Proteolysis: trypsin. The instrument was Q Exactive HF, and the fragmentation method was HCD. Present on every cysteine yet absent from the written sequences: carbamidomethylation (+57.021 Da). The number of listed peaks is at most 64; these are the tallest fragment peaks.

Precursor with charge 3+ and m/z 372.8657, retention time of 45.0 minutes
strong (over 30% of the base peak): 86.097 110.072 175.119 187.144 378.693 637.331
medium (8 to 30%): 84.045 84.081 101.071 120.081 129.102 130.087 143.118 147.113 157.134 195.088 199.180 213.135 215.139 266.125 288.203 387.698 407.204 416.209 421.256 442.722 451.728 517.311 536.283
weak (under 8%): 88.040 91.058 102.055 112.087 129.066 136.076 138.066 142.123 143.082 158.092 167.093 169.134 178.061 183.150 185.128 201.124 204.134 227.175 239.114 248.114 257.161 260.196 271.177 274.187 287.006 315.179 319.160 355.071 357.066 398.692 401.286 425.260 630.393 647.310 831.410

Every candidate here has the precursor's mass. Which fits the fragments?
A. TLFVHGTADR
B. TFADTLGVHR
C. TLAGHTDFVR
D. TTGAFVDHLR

Option: C; peptide: TLAGHTDFVR.

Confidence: 99%
Peak annotations: imm. L/I at 86.097 | imm. D at 88.040 | int. AG-CO at 101.071 | imm. H at 110.072 | imm. R-NH3 at 112.087 | imm. F at 120.081 | int. AG at 129.066 | int. LA-CO at 157.134 | y1-NH3 at 158.092 | int. GH-CO at 167.093 | y1 at 175.119 | int. LA at 185.128 | a2 at 187.144 | int. GH at 195.088 | b2 at 215.139 | int. HT at 239.114 | y2-NH3 at 257.161 | int. AGH at 266.125 | y2 at 274.187 | y6-H2O^2 at 378.693 | y6^2 at 387.698 | y7-H2O^2 at 407.204 | y7^2 at 416.209 | y3 at 421.256 | y8-H2O^2 at 442.722 | y8^2 at 451.728 | y4 at 536.283 | y5 at 637.331 | y7 at 831.410